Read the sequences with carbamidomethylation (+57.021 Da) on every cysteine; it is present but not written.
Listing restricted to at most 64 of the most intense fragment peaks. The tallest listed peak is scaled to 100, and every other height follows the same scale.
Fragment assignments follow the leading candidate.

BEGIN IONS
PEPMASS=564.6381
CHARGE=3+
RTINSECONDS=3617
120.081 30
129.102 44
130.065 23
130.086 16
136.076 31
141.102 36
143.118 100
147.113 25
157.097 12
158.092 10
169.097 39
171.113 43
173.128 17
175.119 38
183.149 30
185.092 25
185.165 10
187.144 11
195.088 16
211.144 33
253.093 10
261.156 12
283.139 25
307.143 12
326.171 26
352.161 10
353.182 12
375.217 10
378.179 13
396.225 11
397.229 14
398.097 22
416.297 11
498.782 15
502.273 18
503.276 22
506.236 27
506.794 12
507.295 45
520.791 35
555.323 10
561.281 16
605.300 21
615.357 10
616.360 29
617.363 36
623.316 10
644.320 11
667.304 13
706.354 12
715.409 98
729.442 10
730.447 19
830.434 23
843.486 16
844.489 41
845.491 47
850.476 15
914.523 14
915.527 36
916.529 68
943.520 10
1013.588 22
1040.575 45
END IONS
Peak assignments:
ion	m/z
a2	143.118
y1-NH3	158.092
b2	171.113
y1	175.119
internal-PLD	326.171
internal-PSPA	353.182
y3	416.297
y9(2+)	520.791
y6	715.409
y7	830.434
y8	943.520
y9	1040.575
Top candidate: GIEPSPAPLDPSDIKR 90%
Modifications: none
Elemental formula: C74H122N20O25
Calculated mass: 1690.8890 Da
Error: +2.0 ppm
Matched intensity: 28%
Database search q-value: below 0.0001
Taxon: Dicentrarchus labrax
Neutral mass: 1690.892 Da
Residues the ladder does not order: G1-I2, E3-A7, P11-D13, I14-K15

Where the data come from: The sample material stems from Dicentrarchus labrax. Experimental condition: material: liver; time: 85 days of feeding. Digestion: trypsin. Acquired on Q Exactive.